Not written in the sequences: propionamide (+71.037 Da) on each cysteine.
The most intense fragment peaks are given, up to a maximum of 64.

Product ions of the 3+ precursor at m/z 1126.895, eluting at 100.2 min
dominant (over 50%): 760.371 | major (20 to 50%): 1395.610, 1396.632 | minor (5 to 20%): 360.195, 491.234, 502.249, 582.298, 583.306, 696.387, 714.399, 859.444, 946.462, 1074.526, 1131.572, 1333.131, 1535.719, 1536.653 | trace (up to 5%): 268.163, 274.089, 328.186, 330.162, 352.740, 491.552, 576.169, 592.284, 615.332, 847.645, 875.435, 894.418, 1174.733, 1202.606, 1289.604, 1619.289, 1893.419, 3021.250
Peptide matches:
1) ATLTDLVPGTEYGVGISAVMNSQQSVPATMNAR, 90%
Calculated mass: 3377.6595 Da; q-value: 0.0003; Measured neutral mass: 3377.663 Da; Order taken from the database: A1-D5, P8-N21, P27-A28, N31-R33
Peaks accounted for:
mz,ion
268.16,b(3)-18
328.19,internal DLV
330.16,internal LTD
360.20,y(3)
491.23,y(4)
502.25,b(5)
592.28,y(5)
615.33,b(6)
696.39,b(7)-18
714.40,b(7)
760.37,y(7)
859.44,y(8)
946.46,y(9)
1074.53,y(10)
1202.61,y(11)
1289.60,y(12)
1333.13,y(26)^2+

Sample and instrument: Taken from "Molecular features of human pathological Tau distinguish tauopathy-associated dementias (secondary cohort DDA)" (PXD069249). This one is from Homo sapiens. The sample: material: brain tissue, Brodmann area 39; extract: sarkosyl-insoluble fraction; clinical group: Pick's disease. Digestion protease: trypsin. Instrument = Q Exactive HF; fragmentation = HCD.